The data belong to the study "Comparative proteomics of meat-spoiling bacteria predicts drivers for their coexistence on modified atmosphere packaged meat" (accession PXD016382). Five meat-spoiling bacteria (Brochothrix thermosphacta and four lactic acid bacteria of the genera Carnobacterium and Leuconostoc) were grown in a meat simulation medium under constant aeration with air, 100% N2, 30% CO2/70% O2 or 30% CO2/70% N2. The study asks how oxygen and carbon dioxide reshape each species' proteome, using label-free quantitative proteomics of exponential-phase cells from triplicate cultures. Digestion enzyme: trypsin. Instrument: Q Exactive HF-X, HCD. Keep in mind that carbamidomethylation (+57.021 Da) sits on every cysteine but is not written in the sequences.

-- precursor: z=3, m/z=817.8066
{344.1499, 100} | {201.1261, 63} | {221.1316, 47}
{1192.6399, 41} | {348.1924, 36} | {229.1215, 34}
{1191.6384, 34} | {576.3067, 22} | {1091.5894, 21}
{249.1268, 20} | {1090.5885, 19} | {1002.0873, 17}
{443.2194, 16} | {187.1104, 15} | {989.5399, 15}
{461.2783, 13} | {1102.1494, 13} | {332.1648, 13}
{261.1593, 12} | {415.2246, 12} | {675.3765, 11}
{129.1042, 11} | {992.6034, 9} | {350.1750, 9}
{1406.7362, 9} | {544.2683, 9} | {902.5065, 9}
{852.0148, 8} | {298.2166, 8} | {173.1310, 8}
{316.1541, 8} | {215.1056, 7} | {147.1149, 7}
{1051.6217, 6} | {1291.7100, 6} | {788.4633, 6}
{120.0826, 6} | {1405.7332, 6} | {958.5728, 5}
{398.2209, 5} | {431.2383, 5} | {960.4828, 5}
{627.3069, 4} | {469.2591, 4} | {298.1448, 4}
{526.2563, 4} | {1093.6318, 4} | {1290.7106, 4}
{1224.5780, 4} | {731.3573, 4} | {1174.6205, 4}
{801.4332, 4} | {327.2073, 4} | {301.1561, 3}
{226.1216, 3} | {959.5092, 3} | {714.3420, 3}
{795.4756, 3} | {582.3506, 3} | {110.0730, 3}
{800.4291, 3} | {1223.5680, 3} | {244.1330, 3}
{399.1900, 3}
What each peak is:
immonium H 110.07
immonium F 120.08
y1-H2O 129.10
y1 147.11
a2 221.13
y2-NH3 244.13
b2 249.13
y2 261.16
int VSN 301.16
int NVI 327.21
b3-H2O 332.16
b3 350.18
y3 398.22
b4-H2O 431.24
y4 469.26
y14++ 795.48
y15++ 852.01
y17++ 958.57
y9 992.60
y18++ 1002.09
y19++ 1051.62
y20-NH3++ 1093.63
y20++ 1102.15
Matches:
  TFTVSNVIQQVNKPTLVIAHNK 99%
Modified residues: none; Chemical formula: C110H183N31O32; Calculated mass: 2450.3645 Da; Intensity explained: 27%; Cleavages seen: 11 of 21; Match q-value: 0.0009; Protein: UvrABC system protein B (uvrB, A0AAW9JXL0); Location: 47-68; Taxon: Carnobacterium maltaromaticum; Precursor neutral mass: 2450.398 Da; Residues whose order the peaks leave open: T1-F2, N6-V7, Q9-K13, P14-I18
Likely co-fragmented peptide: DIDVTTSNLVDISNK/2 at m/z 817.42, with b2 229.12, b3 344.15, y3 348.19, b4 443.22, y4 461.28, b5 544.27, y5 576.31, y6 675.38, y7 788.46, y8 902.51, y9 989.54, y10 1090.59, y11 1191.64, y12 1290.71, y13 1405.73